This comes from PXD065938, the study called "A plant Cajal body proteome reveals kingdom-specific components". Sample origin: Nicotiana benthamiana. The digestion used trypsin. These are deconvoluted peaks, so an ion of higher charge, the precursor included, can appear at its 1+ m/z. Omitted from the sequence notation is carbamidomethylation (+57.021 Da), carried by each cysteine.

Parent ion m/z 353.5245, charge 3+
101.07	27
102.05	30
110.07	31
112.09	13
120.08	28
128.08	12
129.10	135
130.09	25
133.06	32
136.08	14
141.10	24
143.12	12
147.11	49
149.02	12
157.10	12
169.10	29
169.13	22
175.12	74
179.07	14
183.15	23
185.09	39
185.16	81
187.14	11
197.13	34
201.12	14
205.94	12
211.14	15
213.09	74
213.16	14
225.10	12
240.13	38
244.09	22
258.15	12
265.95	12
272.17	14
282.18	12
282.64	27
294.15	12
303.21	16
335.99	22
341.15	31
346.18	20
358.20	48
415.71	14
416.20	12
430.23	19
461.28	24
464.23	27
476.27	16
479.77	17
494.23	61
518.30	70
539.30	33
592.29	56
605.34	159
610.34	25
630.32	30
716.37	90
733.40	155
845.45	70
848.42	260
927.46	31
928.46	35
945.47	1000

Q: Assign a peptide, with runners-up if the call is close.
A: LPDQSGGTKR
Confidence: 99%
Other contenders: none in contention

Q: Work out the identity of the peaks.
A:
  101.07 immonium Q
  112.09 immonium R-NH3
  175.12 y1
  183.15 a2
  185.09 int. PD-CO
  211.14 b2
  213.09 int. PD
  244.09 int. DQ
  303.21 y2
  341.15 int. PDQ
  358.20 y7-H2O^2+
  415.71 y8-H2O^2+
  416.20 y8-NH3^2+
  461.28 y4
  464.23 y9-H2O^2+
  518.30 y5
  605.34 y6
  716.37 y7-NH3
  733.40 y7
  848.42 y8
  927.46 y9-H2O
  928.46 y9-H2O iso1
  945.47 y9

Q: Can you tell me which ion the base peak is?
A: m/z 945.47 represents y9, namely the last 9 residues (PDQSGGTKR), charge 1+.

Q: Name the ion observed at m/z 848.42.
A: The signal at m/z 848.42 corresponds to y8, namely the last 8 residues (DQSGGTKR), charge 1+.